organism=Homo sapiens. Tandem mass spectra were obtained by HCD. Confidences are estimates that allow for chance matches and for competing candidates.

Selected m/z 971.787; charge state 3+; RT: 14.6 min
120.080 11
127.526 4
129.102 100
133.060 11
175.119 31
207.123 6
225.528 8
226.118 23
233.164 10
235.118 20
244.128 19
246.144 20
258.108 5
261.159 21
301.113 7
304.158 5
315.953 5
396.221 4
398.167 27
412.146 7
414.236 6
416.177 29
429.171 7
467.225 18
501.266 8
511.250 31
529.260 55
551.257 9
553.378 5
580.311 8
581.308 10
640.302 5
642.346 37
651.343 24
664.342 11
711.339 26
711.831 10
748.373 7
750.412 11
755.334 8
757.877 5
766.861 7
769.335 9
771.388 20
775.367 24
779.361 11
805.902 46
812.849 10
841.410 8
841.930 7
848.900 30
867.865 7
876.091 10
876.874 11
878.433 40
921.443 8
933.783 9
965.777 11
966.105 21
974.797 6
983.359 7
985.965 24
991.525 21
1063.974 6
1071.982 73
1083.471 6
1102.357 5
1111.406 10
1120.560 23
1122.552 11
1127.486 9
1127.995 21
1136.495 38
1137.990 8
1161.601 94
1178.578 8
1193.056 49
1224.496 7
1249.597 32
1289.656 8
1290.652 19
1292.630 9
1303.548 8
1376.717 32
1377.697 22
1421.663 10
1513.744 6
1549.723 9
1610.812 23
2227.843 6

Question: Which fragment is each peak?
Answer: 175.119 [y1 +R] | 304.158 [y2 +E] | 467.225 [y3 +Y] | 580.311 [y4 +L] | 651.343 [y5 +A] | 750.412 [y6 +V] | 1161.601 [y9 +PWQ] | 581.308 [y9++] | 1289.656 [y10 +Q] | 1376.717 [y11 +S] | 1513.744 [y12 +H] | 1610.812 [y13 +P] | 805.902 [y13++] | 841.410 [y14++ +A] | 921.443 [y15++ +C(+57.02)] | 985.965 [y16++ +E] | 1071.982 [y18++ +GD] | 1136.495 [y19++ +E] | 1193.056 [y20++ +L] | 1249.597 [y21++ +L] | 876.091 [y22+++ +K] | 416.177 [b4] | 529.260 [b5 +L] | 642.346 [b6 +L] | 771.388 [b7 +E] | 1303.548 [b12] | 769.335 [b14++ +PH] | 812.849 [b15++ +S] | 876.874 [b16++ +Q] | 748.373 [y12-H2O++] | 1127.486 [y19-H2O++] | 1127.995 [y19-NH3++] | 398.167 [b4-H2O] | 511.250 [b5-H2O] | 867.865 [b16-H2O++] | 501.266 [a5] | 965.777 [precursor-H2O+++] | 966.105 [precursor-NH3+++] | 207.123 [int(PH-CO)] | 226.118 [int(QP)] | 235.118 [int(PH)] | 244.128 [int(DK)] | 414.236 [int(GDKL)]

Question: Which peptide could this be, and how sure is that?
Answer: DGDKLLEGDEC(+57.02)APHSQPWQVALYER, 0.99